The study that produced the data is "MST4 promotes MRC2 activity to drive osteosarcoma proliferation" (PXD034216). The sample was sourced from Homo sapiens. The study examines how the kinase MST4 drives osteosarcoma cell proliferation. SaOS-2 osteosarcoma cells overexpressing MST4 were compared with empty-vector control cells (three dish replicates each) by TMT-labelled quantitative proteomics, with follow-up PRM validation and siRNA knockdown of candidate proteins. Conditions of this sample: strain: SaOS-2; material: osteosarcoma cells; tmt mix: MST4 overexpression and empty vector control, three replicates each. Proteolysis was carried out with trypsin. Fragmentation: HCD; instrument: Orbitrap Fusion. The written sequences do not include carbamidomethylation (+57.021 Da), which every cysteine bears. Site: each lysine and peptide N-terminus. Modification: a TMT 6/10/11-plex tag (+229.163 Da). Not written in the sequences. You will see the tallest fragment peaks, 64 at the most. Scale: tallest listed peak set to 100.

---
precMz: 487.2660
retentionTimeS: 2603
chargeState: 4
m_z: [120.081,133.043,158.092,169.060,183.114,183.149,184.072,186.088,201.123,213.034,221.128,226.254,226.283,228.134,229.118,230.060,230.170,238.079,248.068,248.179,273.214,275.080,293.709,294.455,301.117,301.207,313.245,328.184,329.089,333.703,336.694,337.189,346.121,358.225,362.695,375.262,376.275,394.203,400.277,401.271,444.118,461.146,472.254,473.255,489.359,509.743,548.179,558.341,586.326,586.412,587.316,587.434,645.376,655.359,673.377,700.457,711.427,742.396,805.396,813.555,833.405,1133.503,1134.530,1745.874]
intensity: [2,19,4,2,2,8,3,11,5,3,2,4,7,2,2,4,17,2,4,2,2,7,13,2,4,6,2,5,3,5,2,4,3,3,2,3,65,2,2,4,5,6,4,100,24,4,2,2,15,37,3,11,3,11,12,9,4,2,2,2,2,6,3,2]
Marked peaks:
y1+	376.275
y2+	489.359
y3+	586.412
y3++	293.709
y4+	700.457
b1+	301.207
b2+	358.225
b3+	473.255
b5+	673.377
b6+	833.405
b9+	1133.503
b5-H2O+	655.359
a1+	273.214
a5+	645.376
internal-NA-CO	158.092
internal-IS-H2O	183.114
internal-NA	186.088
internal-IS	201.123
internal-IN	228.134
internal-DI	229.118
internal-SC-H2O	230.060
internal-SC	248.068
internal-CN	275.080
internal-CNAD	461.146
imm(C(cam))	133.043
whole tag	230.170
Leading candidate: AGDISCNADINPLK 0.99
Modifications: only the fixed ones
Elemental formula: C77[13C]8H142N20[15N]2O27S
Calculated mass: 1945.0345 Da
Mass error: +0.2 ppm
Explained intensity: 73%
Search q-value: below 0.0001
Protein match: Integrin alpha-2 (ITGA2, P17301)
Protein positions: 1014-1027
Species: Homo sapiens
Measured neutral mass: 1945.035 Da